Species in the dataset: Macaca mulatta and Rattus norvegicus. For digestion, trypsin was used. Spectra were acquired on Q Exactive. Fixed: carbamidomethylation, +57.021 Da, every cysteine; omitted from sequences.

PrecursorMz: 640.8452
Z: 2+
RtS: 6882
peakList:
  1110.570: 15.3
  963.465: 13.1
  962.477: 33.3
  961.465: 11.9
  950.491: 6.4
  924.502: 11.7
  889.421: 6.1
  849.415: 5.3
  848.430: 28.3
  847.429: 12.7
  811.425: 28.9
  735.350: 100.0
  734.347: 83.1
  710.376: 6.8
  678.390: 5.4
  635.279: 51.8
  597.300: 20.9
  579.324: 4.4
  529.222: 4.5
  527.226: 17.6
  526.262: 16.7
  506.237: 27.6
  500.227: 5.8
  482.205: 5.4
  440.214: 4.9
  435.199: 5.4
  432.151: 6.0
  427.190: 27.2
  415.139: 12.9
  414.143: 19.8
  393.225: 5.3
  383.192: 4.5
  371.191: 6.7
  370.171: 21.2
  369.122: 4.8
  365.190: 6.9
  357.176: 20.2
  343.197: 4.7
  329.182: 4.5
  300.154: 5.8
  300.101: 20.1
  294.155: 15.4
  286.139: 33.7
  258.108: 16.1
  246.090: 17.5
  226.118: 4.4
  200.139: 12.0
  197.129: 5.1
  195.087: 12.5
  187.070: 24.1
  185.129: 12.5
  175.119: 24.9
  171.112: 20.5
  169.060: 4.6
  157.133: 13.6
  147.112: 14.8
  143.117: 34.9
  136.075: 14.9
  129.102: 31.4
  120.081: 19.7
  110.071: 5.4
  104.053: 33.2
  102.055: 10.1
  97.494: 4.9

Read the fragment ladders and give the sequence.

The precursor sits at m/z 640.8452 with charge 2+, so the neutral mass is 1279.676 Da.

y ions, from the C-terminus, starting at water plus a proton (19.018):
y(n) 370.171: +351.153 = a stretch that the mass alone does not identify
y(n) 427.190: +57.019 = G
y(n) 526.262: +99.072 = V
y(n) 597.300: +71.038 = A
y(n) 710.376: +113.076 = L/I
y(n) 811.425: +101.049 = T
y(n) 924.502: +113.077 = L/I
y(n) 1110.570: +186.068 = a mass that would fit W, or A + D, or E + G
Gap between the last y ion and the whole peptide (MH+): 170.11 = a mass that would fit A + V, or G + L/I

b ions read from the N-terminal end; the starting point is a proton (1.007):
b2 171.112: +170.105 = a mass that would fit A + V, or G + L/I
b3 286.139: +115.027 = D
b4 357.176: +71.037 = A

Putting the steps together: <170.105>DALTLAVG<351.153>. This is not a full sequence. Each L may be isoleucine.

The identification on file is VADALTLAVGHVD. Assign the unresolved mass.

The gap of 170.105 is VA, calculated 170.106.
The gap of 351.153 is HVD, calculated 351.154.
The peptide's calculated mass is 1279.677 Da.

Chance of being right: 0.99
Matched peaks: 370.171 (y(3)); 427.190 (y(4)); 526.262 (y(5)); 597.300 (y(6)); 710.376 (y(7)); 811.425 (y(8)); 924.502 (y(9)); 1110.570 (y(11)); 171.112 (b(2)); 286.139 (b(3)); 357.176 (b(4)); 143.117 (a(2)); 329.182 (a(4)); 258.108 (internal ADA); 294.155 (internal VGH); 300.154 (internal DAL); 365.190 (internal AVGH); 371.191 (internal ADAL); 393.225 (internal VGHV); 110.071 (imm H)